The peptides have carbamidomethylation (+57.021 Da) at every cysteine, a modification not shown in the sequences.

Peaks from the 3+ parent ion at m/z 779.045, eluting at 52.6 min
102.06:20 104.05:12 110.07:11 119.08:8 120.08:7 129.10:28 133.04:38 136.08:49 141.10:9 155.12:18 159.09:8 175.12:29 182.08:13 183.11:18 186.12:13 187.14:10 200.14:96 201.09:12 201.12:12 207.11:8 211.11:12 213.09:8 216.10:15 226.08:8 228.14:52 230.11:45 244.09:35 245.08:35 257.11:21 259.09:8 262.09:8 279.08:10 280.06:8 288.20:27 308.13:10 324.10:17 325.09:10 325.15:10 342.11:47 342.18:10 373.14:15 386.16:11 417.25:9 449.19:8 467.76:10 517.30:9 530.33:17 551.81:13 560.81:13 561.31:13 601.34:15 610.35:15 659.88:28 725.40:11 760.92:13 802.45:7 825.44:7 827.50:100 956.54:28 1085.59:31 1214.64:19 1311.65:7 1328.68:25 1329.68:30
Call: LSGKPTHVNVSVVMAEADGTCY, probability 0.99
Formula: C99H159N27O34S2 | Cleavages seen: 11 of 21 | Measured neutral mass: 2334.113 Da
Peak labels: y1 +Y (182.08), y2 +C (342.11), b2 +LS (201.12), b9++ (467.76), b10++ +V (517.30), b11++ +S (560.81), b12++ +V (610.35), b13++ +V (659.88), b14++ +M (725.40), b15++ +A (760.92), b16++ +E (825.44), y2-H2O (324.10), b2-H2O (183.11), b11-H2O++ (551.81), b12-H2O++ (601.34), internal-ADG (244.09), internal-EADG (373.14), imm(E) (102.06), imm(M) (104.05), imm(H) (110.07), imm(C(cam)) (133.04), imm(Y) (136.08), b11++ 13C (561.31)

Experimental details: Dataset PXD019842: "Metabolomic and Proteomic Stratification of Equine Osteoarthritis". Sample origin: Equus caballus. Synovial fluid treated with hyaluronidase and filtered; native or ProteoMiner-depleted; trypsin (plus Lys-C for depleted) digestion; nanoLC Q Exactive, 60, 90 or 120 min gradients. The sample: material: synovial fluid; extract: ProteoMiner depleted. The digest was prepared with trypsin. Instrument for these spectra: Q Exactive.